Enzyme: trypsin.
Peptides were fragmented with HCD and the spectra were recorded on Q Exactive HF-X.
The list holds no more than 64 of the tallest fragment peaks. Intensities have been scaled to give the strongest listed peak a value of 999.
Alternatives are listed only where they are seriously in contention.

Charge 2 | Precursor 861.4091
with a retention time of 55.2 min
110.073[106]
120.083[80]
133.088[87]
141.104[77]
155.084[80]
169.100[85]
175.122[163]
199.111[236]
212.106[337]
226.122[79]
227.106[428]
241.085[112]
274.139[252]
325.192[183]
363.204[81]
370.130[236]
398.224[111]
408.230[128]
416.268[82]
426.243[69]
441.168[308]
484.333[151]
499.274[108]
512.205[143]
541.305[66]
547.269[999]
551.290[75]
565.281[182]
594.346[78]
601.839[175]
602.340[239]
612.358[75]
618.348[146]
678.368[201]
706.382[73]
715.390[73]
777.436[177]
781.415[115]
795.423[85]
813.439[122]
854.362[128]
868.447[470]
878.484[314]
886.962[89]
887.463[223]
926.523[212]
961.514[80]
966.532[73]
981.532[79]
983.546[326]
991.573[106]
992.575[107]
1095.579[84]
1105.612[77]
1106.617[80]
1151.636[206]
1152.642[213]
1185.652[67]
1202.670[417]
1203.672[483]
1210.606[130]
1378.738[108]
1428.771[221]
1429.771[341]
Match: [-17.0265]-QEEAADNISYAMQLR
Confidence in the match: confident
Modified residues: cyclisation to pyroglutamate on the N-terminus
Chemical formula: C72H112N20O27S
Calculated monoisotopic mass: 1720.7726 Da
Mass error: +18.0 ppm
Cleavages seen: 11 of 14
From protein: DNA-binding response regulator (BTBSAS_60094, A0A1D2KG87)
Species: Brochothrix thermosphacta
Neutral mass: 1720.804 Da
Labelled peaks:
- 175.12: y1
- 241.09: b2
- 370.13: b3
- 416.27: y3
- 441.17: b4
- 512.21: b5
- 618.35: y5
- 781.42: y6
- 854.36: b8
- 868.45: y7
- 981.53: y8
- 1095.58: y9
- 1210.61: y10